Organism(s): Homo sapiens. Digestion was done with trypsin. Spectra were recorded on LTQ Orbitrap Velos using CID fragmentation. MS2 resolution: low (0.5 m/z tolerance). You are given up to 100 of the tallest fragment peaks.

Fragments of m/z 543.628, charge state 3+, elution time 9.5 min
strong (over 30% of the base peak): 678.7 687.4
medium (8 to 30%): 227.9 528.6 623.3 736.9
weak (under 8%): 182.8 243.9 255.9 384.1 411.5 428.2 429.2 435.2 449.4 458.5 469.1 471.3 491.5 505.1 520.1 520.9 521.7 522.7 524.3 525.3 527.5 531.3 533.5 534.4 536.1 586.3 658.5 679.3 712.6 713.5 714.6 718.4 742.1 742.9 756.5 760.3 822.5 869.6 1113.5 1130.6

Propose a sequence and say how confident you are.
[Carbamidomethyl]-VVQC[Propionamide]SDLGLDKVPK
Confidence: fairly confident

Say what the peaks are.
243.9 = y2 | 756.5 = y7 | 435.2 = y8²⁺ | 536.1 = y10²⁺ | 623.3 = y11²⁺ | 687.4 = y12²⁺ | 736.9 = y13²⁺ | 255.9 = b2 | 760.3 = b6 | 678.7 = y12-H2O²⁺ or y12-NH3²⁺

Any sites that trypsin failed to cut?
It contains 1, located after K11.

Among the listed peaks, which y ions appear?
y2, y7, y8, y10, y11, y12 and y13.